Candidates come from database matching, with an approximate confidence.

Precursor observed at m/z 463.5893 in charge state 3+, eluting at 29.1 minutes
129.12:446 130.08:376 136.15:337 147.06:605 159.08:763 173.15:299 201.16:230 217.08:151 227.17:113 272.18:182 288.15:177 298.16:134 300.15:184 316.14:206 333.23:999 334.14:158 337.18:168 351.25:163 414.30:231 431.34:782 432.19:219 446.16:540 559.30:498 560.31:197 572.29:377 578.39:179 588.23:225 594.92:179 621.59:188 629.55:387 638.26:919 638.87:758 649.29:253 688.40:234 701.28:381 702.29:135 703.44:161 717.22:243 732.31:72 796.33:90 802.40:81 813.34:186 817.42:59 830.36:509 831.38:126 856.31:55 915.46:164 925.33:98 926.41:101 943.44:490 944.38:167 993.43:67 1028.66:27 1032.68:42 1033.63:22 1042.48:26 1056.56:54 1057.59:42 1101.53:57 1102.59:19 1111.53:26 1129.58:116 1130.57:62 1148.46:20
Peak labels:
mz,ion
333.23,y2
638.26,y10++
159.08,immonium W
147.06,y1
446.16,y3
830.36,b7
559.30,y4
943.44,b8
129.12,y1-H2O
701.28,b6
572.29,b5
173.15,a2
688.40,y5
201.16,b2
316.14,y2-NH3
560.31,y4 isotope
621.59,b10++
813.34,b7-NH3
594.92,y9++
944.38,b8 isotope
351.25,b6++
702.29,b6 isotope
831.38,b7 isotope
926.41,b8-NH3
817.42,y6
1056.56,b9
1032.68,y8
1057.59,b9 isotope
1033.63,y8 isotope
Candidates, best first:
* LSRTNEELLWK (99%)
Modified residues: none; Chemical formula: C62H101N17O19; Calculated monoisotopic mass: 1387.7460 Da; Mass error: +0.1 ppm; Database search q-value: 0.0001; Protein's organism: Mus musculus; Precursor neutral mass: 1387.746 Da; Order not fixed by the main ion series: T4-N5

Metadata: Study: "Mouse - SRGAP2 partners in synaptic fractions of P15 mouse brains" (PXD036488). The sample derives from Mus musculus. The sample: strain: Swiss; material: brain synaptic membrane fraction; time: postnatal day 15; extract: co-immunoprecipitation, on-bead tryptic digest. Protease used: trypsin. The instrument in this experiment was Orbitrap Fusion; ions were fragmented by HCD. Expect fragment mass errors of up to 0.5 m/z.